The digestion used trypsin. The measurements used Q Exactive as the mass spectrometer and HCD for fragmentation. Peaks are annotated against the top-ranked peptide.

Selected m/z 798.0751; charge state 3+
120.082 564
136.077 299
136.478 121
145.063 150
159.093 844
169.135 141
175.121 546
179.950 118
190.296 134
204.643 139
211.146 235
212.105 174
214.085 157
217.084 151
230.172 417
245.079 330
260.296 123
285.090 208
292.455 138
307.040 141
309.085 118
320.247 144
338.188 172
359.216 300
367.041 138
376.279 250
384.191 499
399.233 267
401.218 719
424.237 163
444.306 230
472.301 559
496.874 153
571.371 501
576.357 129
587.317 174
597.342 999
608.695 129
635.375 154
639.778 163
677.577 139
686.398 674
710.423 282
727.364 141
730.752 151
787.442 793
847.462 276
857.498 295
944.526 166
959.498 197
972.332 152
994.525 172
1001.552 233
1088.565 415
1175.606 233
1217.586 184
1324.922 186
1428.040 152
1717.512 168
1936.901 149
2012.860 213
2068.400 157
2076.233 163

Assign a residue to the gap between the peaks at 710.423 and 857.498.
Difference 147.075, in line with phenylalanine (F) (residue mass 147.068).

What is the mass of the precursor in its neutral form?
M = (m/z − 1.00728) × 3 = 2391.203 Da.

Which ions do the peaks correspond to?
120.082 is imm(F); 145.063 is int SG; 159.093 is imm(W); 175.121 is y1; 211.146 is int LP; 217.084 is int DT; 230.172 is intact tag; 245.079 is int DE; 359.216 is b1; 384.191 is y3-17; 401.218 is y3; 444.306 is a2; 472.301 is b2; 571.371 is b3; 597.342 is y5; 686.398 is b4; 710.423 is y6; 787.442 is b5; 857.498 is y7; 944.526 is y8; 1001.552 is y9; 1088.565 is b7; 1175.606 is y11; 1217.586 is b8

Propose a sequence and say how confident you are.
(+229.16)-EIVDTWDESSGSFLPVPER 0.99

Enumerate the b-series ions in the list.
b1, b2, b3, b4, b5, b7 and b8.

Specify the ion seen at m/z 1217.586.
mz=1217.586; ion=b8; description=the first 8 residues (EIVDTWDE), charge 1+

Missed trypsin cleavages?
None.